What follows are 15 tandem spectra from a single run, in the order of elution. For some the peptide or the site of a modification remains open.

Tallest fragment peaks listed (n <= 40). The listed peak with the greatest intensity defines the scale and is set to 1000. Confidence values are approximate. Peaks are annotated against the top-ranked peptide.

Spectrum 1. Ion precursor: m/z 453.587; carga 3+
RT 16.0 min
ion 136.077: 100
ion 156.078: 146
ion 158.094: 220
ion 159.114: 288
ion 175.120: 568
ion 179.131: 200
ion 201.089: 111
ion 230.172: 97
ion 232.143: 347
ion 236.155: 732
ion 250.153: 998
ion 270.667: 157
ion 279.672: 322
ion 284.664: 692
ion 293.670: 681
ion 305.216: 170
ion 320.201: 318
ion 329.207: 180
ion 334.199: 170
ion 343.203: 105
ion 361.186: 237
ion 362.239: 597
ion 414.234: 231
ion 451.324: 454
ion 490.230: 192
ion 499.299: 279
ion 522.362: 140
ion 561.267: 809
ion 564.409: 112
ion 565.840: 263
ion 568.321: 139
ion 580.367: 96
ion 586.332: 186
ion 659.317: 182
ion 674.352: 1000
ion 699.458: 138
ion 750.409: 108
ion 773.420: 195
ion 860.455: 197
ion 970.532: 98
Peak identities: y1 +R (175.12), y2 +G (232.14), y3 +E (361.19), y4 +E (490.23), y5 +A (561.27), y6 +L (674.35), y7 +V (773.42), y8 +S (860.46), b1 +[TMTpro]-G (362.24), b2 +H (499.30), b2++ (250.15), b3 +S (586.33), b3++ (293.67), b4++ +V (343.20), y1-NH3 (158.09), b3-H2O (568.32), b3-H2O++ (284.66), b4-H2O++ (334.20), AE internal (201.09), tag ion (305.22)
Sequence: [TMTpro]-GHSVLAEEGR
Posterior probability: 99%
Protein: Glutamate rich 3 (Erich3, F6QRE9) | Position in protein: 133-142

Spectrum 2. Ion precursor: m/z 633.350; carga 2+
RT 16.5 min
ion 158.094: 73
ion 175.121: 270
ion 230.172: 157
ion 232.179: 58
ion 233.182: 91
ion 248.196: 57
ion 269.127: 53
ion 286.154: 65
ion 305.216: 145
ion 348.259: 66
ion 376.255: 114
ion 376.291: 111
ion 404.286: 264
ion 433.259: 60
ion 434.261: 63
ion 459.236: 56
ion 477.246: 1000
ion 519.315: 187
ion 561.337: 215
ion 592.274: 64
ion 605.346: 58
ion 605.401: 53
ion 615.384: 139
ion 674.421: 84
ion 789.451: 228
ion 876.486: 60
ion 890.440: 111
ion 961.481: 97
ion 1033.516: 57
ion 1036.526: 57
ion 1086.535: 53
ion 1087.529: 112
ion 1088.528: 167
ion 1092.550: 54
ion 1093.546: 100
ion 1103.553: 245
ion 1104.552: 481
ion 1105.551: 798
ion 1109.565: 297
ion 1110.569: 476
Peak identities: y1 +R (175.12), y4 +SSQ (477.25), y5 +D (592.27), y8 +GQL (890.44), b1 +[TMTpro]-A (376.26), b3 +GQ (561.34), b4 +L (674.42), b5 +D (789.45), b6 +S (876.49), y1-NH3 (158.09), y2-NH3 (286.15), y4-H2O (459.24), a1 (348.26), tag ion (305.22)
Sequence: [TMTpro]-AGQLDSSQR
Posterior probability: 99%
Protein: Neuron navigator 1 (Nav1, Q8CH77) | Position in protein: 928-936

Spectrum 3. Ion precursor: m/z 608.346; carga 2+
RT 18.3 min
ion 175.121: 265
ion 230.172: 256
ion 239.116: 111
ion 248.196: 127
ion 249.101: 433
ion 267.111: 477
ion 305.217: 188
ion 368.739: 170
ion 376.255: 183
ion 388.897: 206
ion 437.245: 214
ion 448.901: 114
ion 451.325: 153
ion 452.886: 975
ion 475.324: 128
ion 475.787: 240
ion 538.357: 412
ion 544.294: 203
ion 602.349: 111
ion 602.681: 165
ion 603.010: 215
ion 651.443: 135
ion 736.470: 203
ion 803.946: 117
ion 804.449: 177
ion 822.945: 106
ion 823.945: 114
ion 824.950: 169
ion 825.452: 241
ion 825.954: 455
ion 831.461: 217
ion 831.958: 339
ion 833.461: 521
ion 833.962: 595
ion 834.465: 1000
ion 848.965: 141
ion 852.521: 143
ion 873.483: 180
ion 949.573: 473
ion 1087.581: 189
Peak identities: y1 +K[TMTpro] (451.33), y2 +S (538.36), y3 +I (651.44), y5 +SN (852.52), y6 +P (949.57), b2 +[Acetyl]-SH (267.11), b2-H2O (249.10), a2 (239.12), tag ion (305.22)
Sequence: [Acetyl]-SHPSNISK[TMTpro]
Posterior probability: 90%
Protein: E3 ubiquitin-protein ligase MARCHF8 (Marchf8, Q9DBD2) | Position in protein: 41-48

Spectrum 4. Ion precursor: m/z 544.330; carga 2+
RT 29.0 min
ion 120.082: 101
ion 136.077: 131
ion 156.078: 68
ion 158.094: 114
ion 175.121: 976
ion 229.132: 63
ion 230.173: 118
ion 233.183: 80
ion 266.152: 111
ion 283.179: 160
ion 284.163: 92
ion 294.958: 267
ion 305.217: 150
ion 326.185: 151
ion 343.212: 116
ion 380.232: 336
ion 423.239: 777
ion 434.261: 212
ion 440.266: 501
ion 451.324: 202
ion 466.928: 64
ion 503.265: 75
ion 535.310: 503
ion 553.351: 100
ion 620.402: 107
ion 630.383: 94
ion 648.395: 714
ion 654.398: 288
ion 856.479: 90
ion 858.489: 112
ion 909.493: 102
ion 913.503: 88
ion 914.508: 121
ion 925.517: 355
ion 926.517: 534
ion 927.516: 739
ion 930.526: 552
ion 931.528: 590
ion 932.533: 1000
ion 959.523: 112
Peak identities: y1 +R (175.12), y3 +PA (343.21), y4 +P (440.27), y5 +L (553.35), y6 +T (654.40), b1 +[TMTpro]-E (434.26), b2 +T (535.31), b3 +L (648.40), y1-NH3 (158.09), y2-NH3 (229.13), y3-NH3 (326.19), y4-NH3 (423.24), b3-H2O (630.38), a3 (620.40), PPA internal (266.15), tag ion (305.22)
Sequence: [TMTpro]-ETLPPAR
Posterior probability: 98%
Protein: Calcium binding protein 1 (Cabp1, D3Z1M4) | Position in protein: 140-146

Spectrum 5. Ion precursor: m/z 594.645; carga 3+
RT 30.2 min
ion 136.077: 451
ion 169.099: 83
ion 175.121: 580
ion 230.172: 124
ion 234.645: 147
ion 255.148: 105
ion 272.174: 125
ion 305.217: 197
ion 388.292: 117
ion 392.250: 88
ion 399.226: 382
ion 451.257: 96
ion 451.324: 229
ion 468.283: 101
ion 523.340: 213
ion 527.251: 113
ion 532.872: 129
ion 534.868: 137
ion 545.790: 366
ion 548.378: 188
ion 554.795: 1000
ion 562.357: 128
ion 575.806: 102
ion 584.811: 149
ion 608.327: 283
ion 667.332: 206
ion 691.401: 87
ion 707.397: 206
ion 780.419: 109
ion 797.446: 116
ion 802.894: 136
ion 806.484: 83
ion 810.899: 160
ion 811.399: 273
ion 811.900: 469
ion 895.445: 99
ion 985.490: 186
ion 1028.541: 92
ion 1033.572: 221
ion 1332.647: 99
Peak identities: y1 +R (175.12), y3 +HR (468.28), y3++ (234.65), y6 +ISE (797.45), y6++ (399.23), b3 +[TMTpro]-ESS (608.33), b4 +V (707.40), b6 +YD (985.49), y3-NH3 (451.26), y5-NH3 (667.33), y6-NH3 (780.42), y7-NH3 (895.45), imm Y (136.08), tag ion (305.22)
Sequence: [TMTpro]-ESSVYDISEHRR
Posterior probability: 85%
Protein: Glutamate receptor ionotropic, NMDA 2B (Grin2b, Q01097) | Position in protein: 928-939

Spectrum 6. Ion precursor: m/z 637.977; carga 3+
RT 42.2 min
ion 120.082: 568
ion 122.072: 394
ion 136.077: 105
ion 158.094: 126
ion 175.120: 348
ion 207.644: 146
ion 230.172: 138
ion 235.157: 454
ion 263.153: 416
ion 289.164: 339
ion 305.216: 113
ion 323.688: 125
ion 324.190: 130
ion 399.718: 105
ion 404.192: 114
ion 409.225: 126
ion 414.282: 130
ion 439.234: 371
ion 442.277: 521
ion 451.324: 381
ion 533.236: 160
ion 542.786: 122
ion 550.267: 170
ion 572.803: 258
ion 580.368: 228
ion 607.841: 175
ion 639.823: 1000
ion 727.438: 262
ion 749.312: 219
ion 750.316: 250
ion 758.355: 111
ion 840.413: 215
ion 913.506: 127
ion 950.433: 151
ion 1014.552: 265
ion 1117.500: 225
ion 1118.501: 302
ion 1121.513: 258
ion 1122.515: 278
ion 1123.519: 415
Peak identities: y1 +R (175.12), y3 +GG (289.16), y4 +D (404.19), y5 +E (533.24), y7 +TD (749.31), b1 +[TMTpro]-H (442.28), b3++ +FG (323.69), y1-NH3 (158.09), a1 (414.28), imm F (120.08), tag ion (305.22)
Sequence: [TMTpro]-HFGSTESITDEDGGR
Posterior probability: 99%
Protein: Microtubule-associated serine/threonine-protein kinase 1 (Mast1, Q9R1L5) | Position in protein: 136-150

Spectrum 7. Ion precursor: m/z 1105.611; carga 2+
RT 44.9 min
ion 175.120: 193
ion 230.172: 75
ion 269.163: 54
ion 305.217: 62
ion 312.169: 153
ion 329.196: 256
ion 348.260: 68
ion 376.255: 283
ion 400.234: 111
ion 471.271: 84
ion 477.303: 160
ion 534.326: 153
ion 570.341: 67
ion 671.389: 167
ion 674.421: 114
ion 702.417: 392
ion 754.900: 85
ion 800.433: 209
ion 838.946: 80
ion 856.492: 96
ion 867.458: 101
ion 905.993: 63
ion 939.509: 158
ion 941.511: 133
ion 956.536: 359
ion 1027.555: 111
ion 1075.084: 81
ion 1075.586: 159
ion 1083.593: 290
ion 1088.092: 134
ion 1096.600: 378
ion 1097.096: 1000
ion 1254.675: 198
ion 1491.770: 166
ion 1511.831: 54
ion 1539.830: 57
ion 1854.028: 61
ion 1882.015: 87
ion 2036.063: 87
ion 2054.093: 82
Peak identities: y1 +R (175.12), y3 +PG (329.20), y4 +A (400.23), y5 +A (471.27), y6 +V (570.34), y7 +T (671.39), y8 +E (800.43), y9 +R (956.54), y15++ (754.90), y17++ +PA (838.95), y18++ +G (867.46), b1 +[TMTpro]-A (376.26), b2 +T (477.30), b3 +G (534.33), b5 +PA (702.42), b7 +PG (856.49), b11 (1254.68), b13 +RE (1539.83), b16++ +TVA (905.99), b17 +A (1882.02), b17++ (941.51), y3-NH3 (312.17), y9-NH3 (939.51), y15-NH3 (1491.77), a1 (348.26), a5 (674.42), a13 (1511.83), a17 (1854.03), prec-H2O++ (1096.60), prec-NH3++ (1097.10), tag ion (305.22)
Sequence: [TMTpro]-ATGPAPGPSVDRETVAAPGR
Posterior probability: 99%
Protein: Microtubule-associated protein 6 (Map6, Q7TSJ2) | Position in protein: 78-97

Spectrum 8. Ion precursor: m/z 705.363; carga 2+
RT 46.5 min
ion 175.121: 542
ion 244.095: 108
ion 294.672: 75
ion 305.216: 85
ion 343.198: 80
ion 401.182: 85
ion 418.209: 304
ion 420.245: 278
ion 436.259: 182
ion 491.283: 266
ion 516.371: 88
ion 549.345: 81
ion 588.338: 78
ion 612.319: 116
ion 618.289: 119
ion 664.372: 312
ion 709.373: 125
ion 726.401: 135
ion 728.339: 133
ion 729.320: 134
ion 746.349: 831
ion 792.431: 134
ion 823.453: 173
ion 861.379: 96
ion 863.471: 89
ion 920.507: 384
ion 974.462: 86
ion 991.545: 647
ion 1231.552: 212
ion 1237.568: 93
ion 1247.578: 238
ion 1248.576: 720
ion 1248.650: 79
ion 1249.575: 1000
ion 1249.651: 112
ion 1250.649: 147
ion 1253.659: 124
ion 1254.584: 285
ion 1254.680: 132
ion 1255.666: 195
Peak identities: y1 +R (175.12), y3 +NE (418.21), y5 +AE (618.29), y6 +Q (746.35), y7 +D (861.38), y8 +L (974.46), b1 +[TMTpro]-M (436.26), b2 +L (549.35), b3 +D (664.37), b4 +Q (792.43), b5 +A (863.47), y3-NH3 (401.18), y6-H2O (728.34), y6-NH3 (729.32), tag ion (305.22)
Sequence: [TMTpro]-MLDQAENER
Posterior probability: 99%
Looks chimeric with: [TMTpro]-DAPPPPPPYR/2 at m/z 705.90, with b2 (491.28), b3 (588.34), y6 (726.40), y7 (823.45), y8 (920.51), y9 (991.55)

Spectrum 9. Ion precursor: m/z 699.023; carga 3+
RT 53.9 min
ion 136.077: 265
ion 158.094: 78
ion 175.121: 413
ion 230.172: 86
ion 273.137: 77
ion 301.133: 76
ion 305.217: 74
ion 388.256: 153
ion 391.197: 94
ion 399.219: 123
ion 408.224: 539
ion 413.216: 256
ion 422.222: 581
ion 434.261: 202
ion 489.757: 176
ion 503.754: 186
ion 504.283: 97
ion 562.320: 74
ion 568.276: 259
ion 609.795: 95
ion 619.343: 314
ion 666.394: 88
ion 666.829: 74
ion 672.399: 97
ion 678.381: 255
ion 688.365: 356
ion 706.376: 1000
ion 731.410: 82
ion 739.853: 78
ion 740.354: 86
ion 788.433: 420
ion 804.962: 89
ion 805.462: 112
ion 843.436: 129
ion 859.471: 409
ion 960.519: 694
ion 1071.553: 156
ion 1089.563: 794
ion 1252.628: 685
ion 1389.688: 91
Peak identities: y1 +R (175.12), y3 +SE (391.20), y4 +L (504.28), y6 +NL (731.41), y7 +G (788.43), y8 +A (859.47), y9 +T (960.52), y10 +E (1089.56), y11 +Y (1252.63), y12 +H (1389.69), b1 +[TMTpro]-E (434.26), b2 +Q (562.32), b3 +G (619.34), b4 +S (706.38), b5 +H (843.44), b5++ (422.22), b6++ +Y (503.75), b7++ +E (568.28), b11++ (739.85), y1-NH3 (158.09), y10-H2O (1071.55), b4-H2O (688.37), b5-H2O++ (413.22), b8-H2O++ (609.80), a4 (678.38), HY-CO internal (273.14), HY internal (301.13), imm Y (136.08), tag ion (305.22), b11++ isotope (740.35)
Sequence: [TMTpro]-EQGSHYETAGNLLSER
Posterior probability: 99%
Protein: Microtubule-actin cross-linking factor 1, isoforms 1/2/3/4 (Macf1, Q9QXZ0) | Position in protein: 2925-2940

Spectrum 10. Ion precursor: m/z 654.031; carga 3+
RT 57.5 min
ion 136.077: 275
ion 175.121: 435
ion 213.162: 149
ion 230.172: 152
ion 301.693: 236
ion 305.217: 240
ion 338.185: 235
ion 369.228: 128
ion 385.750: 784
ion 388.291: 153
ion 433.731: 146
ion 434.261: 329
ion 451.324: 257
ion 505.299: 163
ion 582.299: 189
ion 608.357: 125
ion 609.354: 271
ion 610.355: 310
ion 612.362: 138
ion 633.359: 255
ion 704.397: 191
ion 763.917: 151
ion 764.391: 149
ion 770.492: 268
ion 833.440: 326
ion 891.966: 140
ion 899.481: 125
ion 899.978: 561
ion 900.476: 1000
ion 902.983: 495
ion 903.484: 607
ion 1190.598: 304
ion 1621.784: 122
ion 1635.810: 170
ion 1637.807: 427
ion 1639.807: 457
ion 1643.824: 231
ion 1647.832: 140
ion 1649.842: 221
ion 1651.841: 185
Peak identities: y1 +K[TMTpro] (451.32), y3 +YR (770.49), y3++ (385.75), y10++ (763.92), b1 +[TMTpro]-E (434.26), b2 +A (505.30), b3 +Q (633.36), b4 +A (704.40), b5 +E (833.44), b8 +LED (1190.60), imm Y (136.08), tag ion (305.22)
Sequence: [TMTpro]-EAQAELEDYRK[TMTpro]
Posterior probability: 99%
Protein: Ankycorbin (Rai14, Q9EP71) | Position in protein: 654-664

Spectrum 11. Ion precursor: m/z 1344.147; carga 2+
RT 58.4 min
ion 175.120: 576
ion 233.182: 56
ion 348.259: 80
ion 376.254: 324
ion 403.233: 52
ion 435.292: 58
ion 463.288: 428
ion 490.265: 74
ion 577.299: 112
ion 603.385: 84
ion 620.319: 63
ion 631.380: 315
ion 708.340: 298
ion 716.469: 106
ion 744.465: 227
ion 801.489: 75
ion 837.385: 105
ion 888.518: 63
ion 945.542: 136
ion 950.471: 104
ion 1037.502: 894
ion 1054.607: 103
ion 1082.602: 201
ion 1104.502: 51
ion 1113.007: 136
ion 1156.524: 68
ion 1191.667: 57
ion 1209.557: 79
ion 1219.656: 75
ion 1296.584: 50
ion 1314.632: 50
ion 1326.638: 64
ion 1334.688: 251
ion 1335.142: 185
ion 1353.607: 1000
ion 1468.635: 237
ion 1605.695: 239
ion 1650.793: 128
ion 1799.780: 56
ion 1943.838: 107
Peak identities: y1 +R (175.12), y3 +LD (403.23), y4 +S (490.27), y5 +S (577.30), y6 +M (708.34), y7 +E (837.39), y8 +L (950.47), y9 +S (1037.50), y11 +GD (1209.56), y12 +S (1296.58), y13 +G (1353.61), y14 +D (1468.64), y15 +H (1605.70), y17 +GH (1799.78), y19 +GS (1943.84), y22++ +PAL (1113.01), y23++ +S (1156.52), b1 +[TMTpro]-A (376.25), b2 +S (463.29), b4 +PA (631.38), b5 +L (744.47), b6 +G (801.49), b7 +S (888.52), b8 +G (945.54), b9 +H (1082.60), b10 +H (1219.66), b11 +D (1334.69), b15 (1650.79), y22-NH3++ (1104.50), a1 (348.26), a2 (435.29), a4 (603.39), a5 (716.47), a9 (1054.61), a10 (1191.67), prec-H2O++ (1335.14)
Sequence: [TMTpro]-ASPALGSGHHDGSGDSLEMSSLDR
Posterior probability: 99%

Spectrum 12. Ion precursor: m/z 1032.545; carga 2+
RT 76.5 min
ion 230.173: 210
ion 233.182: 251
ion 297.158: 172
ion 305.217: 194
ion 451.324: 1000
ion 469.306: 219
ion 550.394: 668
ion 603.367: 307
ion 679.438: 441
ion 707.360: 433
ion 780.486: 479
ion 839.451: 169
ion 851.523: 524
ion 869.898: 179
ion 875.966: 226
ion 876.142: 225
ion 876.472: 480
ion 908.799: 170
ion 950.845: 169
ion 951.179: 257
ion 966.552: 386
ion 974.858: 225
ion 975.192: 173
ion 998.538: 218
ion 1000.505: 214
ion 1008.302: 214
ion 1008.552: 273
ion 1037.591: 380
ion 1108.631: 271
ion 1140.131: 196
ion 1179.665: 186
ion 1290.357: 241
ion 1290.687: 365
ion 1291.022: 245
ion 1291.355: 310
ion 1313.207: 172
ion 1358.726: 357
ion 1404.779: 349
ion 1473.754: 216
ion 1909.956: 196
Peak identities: y1 +K[TMTpro] (451.32), y5 (839.45), y10 (1358.73), b6 (876.47), tag ion (305.22)
Sequence: [TMTpro]-SAENGIYSVSGDEK[TMTpro]
Posterior probability: 90%
Protein: Sodium- and chloride-dependent creatine transporter 1 (Slc6a8, Q8VBW1) | Position in protein: 5-18

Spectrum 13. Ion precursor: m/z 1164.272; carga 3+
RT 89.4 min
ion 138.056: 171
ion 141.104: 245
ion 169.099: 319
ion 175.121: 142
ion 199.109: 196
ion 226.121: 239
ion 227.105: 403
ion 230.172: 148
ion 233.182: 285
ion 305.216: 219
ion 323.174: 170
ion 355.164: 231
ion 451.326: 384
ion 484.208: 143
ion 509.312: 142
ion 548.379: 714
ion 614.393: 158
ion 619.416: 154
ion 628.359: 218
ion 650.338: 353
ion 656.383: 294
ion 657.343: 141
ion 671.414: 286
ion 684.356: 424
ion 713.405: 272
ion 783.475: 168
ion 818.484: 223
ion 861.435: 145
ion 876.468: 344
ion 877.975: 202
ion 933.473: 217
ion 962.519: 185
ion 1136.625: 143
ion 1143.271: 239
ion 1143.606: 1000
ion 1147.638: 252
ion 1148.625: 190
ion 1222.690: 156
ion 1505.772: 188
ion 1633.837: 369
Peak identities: y1 +R (175.12), y6 (684.36), b6 (933.47), b14++ (877.98), tag ion (305.22)
Sequence: [TMTpro]-LGAEEERPGTPELAPAPM[Oxidation]QAAAVAEPMPSPR
Posterior probability: 60%

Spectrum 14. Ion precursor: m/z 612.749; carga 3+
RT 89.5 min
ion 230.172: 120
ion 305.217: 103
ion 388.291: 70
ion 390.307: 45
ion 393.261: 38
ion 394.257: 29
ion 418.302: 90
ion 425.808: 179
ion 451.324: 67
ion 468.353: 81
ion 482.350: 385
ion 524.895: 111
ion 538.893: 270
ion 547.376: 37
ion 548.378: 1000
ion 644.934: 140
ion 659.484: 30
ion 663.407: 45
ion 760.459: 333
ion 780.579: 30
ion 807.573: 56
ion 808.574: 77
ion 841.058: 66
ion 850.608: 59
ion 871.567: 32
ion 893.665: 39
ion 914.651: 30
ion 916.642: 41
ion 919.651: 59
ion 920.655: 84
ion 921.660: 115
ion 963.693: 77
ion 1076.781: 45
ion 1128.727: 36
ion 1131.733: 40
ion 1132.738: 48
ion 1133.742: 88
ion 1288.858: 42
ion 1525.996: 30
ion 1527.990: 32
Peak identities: y1 +K[TMTpro] (451.32), y2 +P (548.38), y3 +D (663.41), y4 +P (760.46), b1 +[TMTpro]-L (418.30), b2 +K[TMTpro] (850.61), b2++ (425.81), b3 +L (963.69), b3++ (482.35), b4 +I (1076.78), b4++ (538.89), b6 +PD (1288.86), b6++ (644.93), a1 (390.31), K[TMTpro]LI internal (659.48), tag ion (305.22)
Sequence: [TMTpro]-LK[TMTpro]LIPDPK[TMTpro]
Posterior probability: 99%

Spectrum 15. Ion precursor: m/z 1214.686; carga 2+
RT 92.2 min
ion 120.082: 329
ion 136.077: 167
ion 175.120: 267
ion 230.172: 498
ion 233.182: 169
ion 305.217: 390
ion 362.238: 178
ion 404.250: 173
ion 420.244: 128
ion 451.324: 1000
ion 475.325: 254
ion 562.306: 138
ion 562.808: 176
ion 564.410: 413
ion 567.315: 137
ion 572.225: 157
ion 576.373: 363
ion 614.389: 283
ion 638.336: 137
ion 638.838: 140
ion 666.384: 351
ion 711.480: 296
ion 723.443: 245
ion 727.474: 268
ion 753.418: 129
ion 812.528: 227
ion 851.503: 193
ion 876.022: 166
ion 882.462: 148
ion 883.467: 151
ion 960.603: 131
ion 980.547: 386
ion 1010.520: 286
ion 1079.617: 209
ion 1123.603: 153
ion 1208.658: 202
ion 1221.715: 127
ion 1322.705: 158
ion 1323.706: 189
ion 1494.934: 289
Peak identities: y1 +K[TMTpro] (451.32), y2 +L (564.41), y3 +F (711.48), y4 +T (812.53), b1 +[TMTpro]-G (362.24), b2 +L (475.33), b3 +T (576.37), b4 +F (723.44), b5 +Q (851.50), b6 +E (980.55), b7 +V (1079.62), b8 +E (1208.66), b9 +N (1322.71), imm F (120.08), tag ion (305.22), b9 isotope (1323.71)
Sequence: [TMTpro]-GLTFQEVENFFTFLK[TMTpro]
Posterior probability: 99%
Protein: Calcium uptake protein 1, mitochondrial (Micu1, Q8VCX5) | Position in protein: 360-374

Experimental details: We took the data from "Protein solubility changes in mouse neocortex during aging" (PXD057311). Origin (species): Mus musculus. Neocortex tissue fractions run on short gels, in-gel trypsin digestion, TMT 18-plex labelling, pooling, basic pH reverse phase fractionation, nano C18 LC-MS/MS (90 min gradient) in data-dependent HCD mode on an Orbitrap. The proteins underwent trypsin digestion. The mass spectrometer used was Orbitrap Exploris 480, with HCD as the fragmentation method.